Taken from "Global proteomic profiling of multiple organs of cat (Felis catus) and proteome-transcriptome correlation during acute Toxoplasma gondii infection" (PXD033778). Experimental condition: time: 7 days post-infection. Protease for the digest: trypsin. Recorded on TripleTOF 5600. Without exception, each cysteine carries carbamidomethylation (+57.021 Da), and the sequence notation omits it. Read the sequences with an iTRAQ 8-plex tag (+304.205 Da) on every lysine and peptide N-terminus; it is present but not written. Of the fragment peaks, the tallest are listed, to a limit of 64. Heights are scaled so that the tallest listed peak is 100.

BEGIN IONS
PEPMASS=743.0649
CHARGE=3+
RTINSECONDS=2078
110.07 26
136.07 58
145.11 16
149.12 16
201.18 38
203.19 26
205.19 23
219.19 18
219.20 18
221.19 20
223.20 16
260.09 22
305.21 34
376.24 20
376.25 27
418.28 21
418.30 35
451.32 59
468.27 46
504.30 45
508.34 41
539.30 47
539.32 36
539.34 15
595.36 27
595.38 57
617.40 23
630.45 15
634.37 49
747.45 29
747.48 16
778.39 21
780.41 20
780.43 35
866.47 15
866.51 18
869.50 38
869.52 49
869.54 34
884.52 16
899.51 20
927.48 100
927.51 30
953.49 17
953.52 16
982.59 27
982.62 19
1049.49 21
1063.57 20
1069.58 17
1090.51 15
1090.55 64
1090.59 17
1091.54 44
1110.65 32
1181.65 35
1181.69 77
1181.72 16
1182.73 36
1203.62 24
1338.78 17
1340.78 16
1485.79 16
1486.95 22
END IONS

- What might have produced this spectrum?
  YAPSGFYIASGDVSGK (prob. 99%)

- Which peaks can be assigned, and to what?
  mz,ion
451.32,y1
508.34,y2
595.38,y3
866.47,y6
953.52,y7
468.27,b1
539.32,b2
780.41,b5
927.48,b6
1090.55,b7
1203.62,b8
136.07,Imm-Y
305.21,tag ion